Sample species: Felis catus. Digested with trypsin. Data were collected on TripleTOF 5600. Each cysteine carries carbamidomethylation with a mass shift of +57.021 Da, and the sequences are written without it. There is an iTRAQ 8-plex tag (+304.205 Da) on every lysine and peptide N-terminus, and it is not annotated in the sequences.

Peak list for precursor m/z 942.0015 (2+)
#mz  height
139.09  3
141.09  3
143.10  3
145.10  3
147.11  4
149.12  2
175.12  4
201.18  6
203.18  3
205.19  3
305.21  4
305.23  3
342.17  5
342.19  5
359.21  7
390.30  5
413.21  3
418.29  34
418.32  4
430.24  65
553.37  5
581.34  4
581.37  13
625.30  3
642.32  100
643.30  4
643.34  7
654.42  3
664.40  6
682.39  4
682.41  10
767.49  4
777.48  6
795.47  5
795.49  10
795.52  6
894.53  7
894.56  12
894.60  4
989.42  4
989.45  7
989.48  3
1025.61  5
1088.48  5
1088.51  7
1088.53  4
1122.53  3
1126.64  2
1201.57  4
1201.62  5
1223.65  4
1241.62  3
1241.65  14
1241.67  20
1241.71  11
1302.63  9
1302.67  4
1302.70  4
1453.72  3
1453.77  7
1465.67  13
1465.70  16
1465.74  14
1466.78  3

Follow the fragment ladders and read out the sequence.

Converting the precursor at m/z 942.0015 (2+) to neutral mass gives 1881.988 Da.

Reading the y ions from the C-terminus, with water plus a proton (19.018) as the start:
y1 175.12: +156.10 = R
y3 359.21: +184.09 = a mass that would fit P + S
y4 430.24: +71.03 = A
y6 642.32: +212.08 = a mass that would fit D + P
y ion 989.42: +347.10 = a gap, not read here
y ion 1201.57: +212.15 = a mass that would fit L/I + V
y ion 1302.63: +101.06 = T
y ion 1465.70: +163.07 = Y
Remaining mass between the last y ion and MH+: 417.30 = L/I with the terminal +304.21

Series: b; read from: N-terminus; start: a proton (1.007):
b1 418.29: +417.28 = L/I with the terminal +304.21
b2 581.37: +163.08 = Y
b3 682.41: +101.04 = T
b4 795.49: +113.08 = L/I
b5 894.56: +99.07 = V
b6 1025.61: +131.05 = M
b7 1126.64: +101.03 = T
b8 1241.67: +115.03 = D

That gives LYTLVMTD[212.08]A[184.09]R; these steps do not settle the rest. Read L as L or I.

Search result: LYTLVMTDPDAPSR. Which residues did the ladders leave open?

PD weighs 212.080, for the gap of 212.08.
PS weighs 184.085, for the gap of 184.09.
Its calculated mass is 1881.981 Da, and the precursor gives 1881.988.

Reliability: high, 99%
Fragment matches:
y(1): 175.12
tag ion: 305.21
y(3)-NH3: 342.17
y(3): 359.21
a(1): 390.30
b(1): 418.29
y(4): 430.24
a(2): 553.37
b(2): 581.37
y(6)-NH3: 625.30
y(6): 642.32
y(12)-NH3 2+: 643.30
a(3): 654.42
b(3)-H2O: 664.40
b(3): 682.41
b(4)-H2O: 777.48
b(4): 795.49
b(5): 894.56
y(9): 989.42
b(6): 1025.61
y(10): 1088.51
b(7): 1126.64
y(11): 1201.57
b(8)-H2O: 1223.65
b(8): 1241.67
y(12): 1302.63
b(10): 1453.77
y(13): 1465.70